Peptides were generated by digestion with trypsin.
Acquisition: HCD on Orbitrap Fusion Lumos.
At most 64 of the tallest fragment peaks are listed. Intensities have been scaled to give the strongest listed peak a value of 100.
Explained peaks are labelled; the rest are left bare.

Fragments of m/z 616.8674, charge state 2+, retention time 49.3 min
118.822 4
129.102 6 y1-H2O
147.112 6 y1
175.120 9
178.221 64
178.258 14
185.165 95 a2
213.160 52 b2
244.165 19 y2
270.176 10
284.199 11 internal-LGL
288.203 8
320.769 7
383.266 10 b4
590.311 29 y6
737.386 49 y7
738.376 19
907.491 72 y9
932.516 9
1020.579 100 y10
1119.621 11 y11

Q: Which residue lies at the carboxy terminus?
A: Lysine, K.

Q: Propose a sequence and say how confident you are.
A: IVLGLFGSTTPK (99%)